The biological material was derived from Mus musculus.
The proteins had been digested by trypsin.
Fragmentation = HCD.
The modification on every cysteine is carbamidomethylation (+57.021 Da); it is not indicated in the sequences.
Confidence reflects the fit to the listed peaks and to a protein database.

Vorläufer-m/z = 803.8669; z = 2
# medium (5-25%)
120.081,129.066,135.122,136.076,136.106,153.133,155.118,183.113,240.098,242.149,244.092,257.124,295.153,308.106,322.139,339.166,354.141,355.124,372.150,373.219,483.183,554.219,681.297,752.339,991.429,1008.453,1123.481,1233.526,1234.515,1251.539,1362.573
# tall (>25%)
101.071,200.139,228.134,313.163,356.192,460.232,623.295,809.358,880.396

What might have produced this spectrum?
NLQQDQAGEYFCK[Label:13C(6)]
Certainty: 99%

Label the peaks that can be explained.
imm. Q = 101.071, imm. F = 120.081, internal AG = 129.066, y1-18 = 135.122, imm. Y = 136.076, y1-17 = 136.106, y1 = 153.133, a2 = 200.139, b2 = 228.134, internal LQ = 242.149, internal QD = 244.092, internal QQ = 257.124, y2-18 = 295.153, internal FC = 308.106, y2 = 313.163, b3-17 = 339.166, b3 = 356.192, internal QQD = 372.150, y3 = 460.232, y4 = 623.295, y11-18^2 = 681.297, y5 = 752.339, y6 = 809.358, y7 = 880.396, y8-17 = 991.429, y8 = 1008.453, y9 = 1123.481, y10-18 = 1233.526, y10-17 = 1234.515, y10 = 1251.539, y11-17 = 1362.573

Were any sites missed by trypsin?
No missed cleavages.

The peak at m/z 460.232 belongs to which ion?
m/z 460.232 is identified as y3, representing the last 3 residues (FCK), charge 1+.

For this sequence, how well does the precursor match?
The computed m/z is 803.8667; the error is therefore +0.2 ppm.